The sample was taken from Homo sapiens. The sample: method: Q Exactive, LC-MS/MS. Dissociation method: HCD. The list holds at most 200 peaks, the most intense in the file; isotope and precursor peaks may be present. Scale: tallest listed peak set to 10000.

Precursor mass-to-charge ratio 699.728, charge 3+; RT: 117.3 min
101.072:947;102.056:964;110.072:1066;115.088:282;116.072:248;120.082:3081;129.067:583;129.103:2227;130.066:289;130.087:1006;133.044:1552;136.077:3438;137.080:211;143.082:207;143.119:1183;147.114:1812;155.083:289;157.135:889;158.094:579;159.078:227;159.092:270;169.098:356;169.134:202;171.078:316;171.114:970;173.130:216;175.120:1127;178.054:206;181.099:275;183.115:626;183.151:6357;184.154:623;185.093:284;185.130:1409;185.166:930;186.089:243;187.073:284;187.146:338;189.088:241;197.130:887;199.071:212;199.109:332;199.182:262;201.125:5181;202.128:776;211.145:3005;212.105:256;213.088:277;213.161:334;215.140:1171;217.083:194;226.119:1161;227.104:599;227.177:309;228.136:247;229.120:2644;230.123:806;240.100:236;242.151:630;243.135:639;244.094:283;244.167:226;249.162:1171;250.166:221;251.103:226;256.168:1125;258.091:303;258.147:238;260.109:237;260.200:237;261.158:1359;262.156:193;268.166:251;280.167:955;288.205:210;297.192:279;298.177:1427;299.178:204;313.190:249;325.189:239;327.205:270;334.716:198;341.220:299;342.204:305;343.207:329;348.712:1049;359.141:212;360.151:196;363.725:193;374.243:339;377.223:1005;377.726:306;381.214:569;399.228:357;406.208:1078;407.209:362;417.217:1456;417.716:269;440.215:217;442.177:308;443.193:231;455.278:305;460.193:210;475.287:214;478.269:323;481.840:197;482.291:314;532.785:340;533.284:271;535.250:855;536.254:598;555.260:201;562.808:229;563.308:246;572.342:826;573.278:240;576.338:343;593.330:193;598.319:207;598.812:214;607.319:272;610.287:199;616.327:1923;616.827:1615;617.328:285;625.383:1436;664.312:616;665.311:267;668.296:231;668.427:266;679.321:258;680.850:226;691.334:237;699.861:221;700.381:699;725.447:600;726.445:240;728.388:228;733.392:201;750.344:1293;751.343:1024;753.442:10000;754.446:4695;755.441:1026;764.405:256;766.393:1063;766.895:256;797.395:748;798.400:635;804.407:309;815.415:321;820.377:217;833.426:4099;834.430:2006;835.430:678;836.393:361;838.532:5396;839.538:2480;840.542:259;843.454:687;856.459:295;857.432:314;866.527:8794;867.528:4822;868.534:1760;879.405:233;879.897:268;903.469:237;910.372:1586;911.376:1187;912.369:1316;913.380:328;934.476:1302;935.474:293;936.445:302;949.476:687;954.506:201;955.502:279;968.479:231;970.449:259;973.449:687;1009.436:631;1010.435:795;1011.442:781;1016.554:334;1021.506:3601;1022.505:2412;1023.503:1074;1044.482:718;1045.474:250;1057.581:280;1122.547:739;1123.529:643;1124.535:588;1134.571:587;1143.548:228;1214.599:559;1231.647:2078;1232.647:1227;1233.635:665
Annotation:
imm(Q)	101.072
y1-H2O	129.103
y1-NH3	130.087
imm(C(cam))	133.044
y1	147.114
int GAG	186.089
int LGA	242.151
y2	261.158
int GLP	268.166
int PIS-H2O	280.167
int PIS	298.177
int PIS isotope	299.178
b6++	313.190
int AVLG	341.220
b7++	348.712
int TPC(+57.02)	359.141
y3	374.243
b8++	377.223
b8++ isotope	377.726
int PIST	399.228
y7++	417.217
y7++ isotope	417.716
b4	455.278
int TPC(+57.02)T	460.193
y4	475.287
b10++	482.291
int PC(+57.02)TTI	573.278
y5	576.338
y11-H2O++	607.319
y11++	616.327
y11++ isotope	616.827
y11++ 2nd isotope	617.328
b6	625.383
a8	725.447
a8 isotope	726.445
y14-NH3++	728.388
b8	753.442
b8 isotope	754.446
y7-H2O	815.415
y7	833.426
y7 isotope	834.430
y7 2nd isotope	835.430
a9	838.532
a9 isotope	839.538
a9 2nd isotope	840.542
b9	866.527
b9 isotope	867.528
b9 2nd isotope	868.534
y8	934.476
y8 isotope	935.474
y9	1021.506
y9 isotope	1022.505
y9 2nd isotope	1023.503
y11	1231.647
y11 isotope	1232.647
What it could be: {"RQAVLGAGLPISTPC(+57.02)TTINK": 0.99}
Mods: carbamidomethylation on C15; Elemental formula: C90H157N27O28S; Matched intensity: 48%; Protein: Acetyl-CoA acetyltransferase, mitochondrial (ACAT1, P24752); Location: 105-124; Organism: Homo sapiens